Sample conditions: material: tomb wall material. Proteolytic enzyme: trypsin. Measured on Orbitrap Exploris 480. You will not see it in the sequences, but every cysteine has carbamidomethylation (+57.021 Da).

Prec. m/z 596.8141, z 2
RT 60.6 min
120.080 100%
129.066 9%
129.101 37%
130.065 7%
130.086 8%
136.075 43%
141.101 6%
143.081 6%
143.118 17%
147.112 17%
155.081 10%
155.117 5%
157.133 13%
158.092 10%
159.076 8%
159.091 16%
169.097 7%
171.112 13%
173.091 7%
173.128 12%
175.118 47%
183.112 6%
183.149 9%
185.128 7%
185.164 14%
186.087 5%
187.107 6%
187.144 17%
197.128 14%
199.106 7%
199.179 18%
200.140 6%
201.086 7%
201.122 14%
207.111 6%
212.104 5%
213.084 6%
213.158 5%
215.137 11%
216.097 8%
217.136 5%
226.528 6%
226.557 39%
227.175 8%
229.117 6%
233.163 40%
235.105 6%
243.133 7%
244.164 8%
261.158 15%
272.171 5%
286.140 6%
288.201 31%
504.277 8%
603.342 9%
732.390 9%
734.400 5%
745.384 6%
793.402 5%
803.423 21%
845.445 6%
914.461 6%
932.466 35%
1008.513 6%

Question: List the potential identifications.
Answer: FLEAEVTDLR
Match probability: 99%
Competing matches: none

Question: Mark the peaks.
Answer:
120.080 → imm(F)
158.092 → y1-NH3
175.118 → y1
233.163 → a2
261.158 → b2
288.201 → y2
504.277 → y4
603.342 → y5
732.390 → y6
803.423 → y7
914.461 → y8-H2O
932.466 → y8